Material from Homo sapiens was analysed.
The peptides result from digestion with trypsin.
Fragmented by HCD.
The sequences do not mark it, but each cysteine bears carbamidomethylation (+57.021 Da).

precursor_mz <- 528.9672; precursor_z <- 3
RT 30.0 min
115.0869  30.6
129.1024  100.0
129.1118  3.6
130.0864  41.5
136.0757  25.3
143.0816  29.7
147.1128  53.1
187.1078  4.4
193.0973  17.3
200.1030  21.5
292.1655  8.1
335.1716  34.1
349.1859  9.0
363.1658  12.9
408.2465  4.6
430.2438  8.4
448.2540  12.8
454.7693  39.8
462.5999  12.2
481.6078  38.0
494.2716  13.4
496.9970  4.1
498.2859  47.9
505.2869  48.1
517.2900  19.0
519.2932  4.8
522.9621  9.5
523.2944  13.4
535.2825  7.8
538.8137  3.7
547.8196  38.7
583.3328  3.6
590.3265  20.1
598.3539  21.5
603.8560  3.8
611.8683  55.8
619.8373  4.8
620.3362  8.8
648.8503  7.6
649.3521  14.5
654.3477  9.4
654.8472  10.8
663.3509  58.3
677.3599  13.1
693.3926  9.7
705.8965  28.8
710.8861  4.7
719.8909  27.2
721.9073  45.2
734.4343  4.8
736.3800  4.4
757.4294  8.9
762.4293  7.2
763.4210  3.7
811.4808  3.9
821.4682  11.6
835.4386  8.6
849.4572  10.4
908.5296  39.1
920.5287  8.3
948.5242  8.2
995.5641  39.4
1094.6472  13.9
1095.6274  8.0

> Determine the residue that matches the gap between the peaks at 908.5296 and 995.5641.
Spacing 87.0345 -> serine (S), residue mass 87.0320.

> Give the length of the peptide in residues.
It has 16 residues.

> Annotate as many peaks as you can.
y1-18 (129.1024) | b14^2+ (663.3509) | y12^2+ (611.8683) | y1 (147.1128) | y15^3+ (505.2869) | y10^2+ (498.2859) | y14^2+ (721.9073) | y1-17 (130.0864) | y9^2+ (454.7693) | y10 (995.5641) | y9 (908.5296) | y11^2+ (547.8196) | y14^3+ (481.6078) | a4 (335.1716) | a2 (115.0869) | b2 (143.0816) | b15^2+ (719.8909) | Imm-Y (136.0757) | y6 (598.3539) | b3 (200.1030) | b6 (590.3265) | precursor-17^3+ (523.2944) | b10^2+ (494.2716) | b7 (677.3599) | b4 (363.1658) | int(GYKV) (448.2540) | y13^3+ (462.5999) | b14-18^2+ M+1 (654.8472) | y13^2+ (693.3926) | precursor-18^3+ (522.9621) | b14-18^2+ (654.3477) | int(GYK) (349.1859) | y15^2+ (757.4294) | int(YK) (292.1655) | b13^2+ (619.8373) | b15-18^2+ (710.8861) | int(VS) (187.1078) | y8 (811.4808) | y11-18^2+ (538.8137) | Imm-R (129.1118)

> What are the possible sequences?
AAGYKVSPGRPPGSIK, high, 99%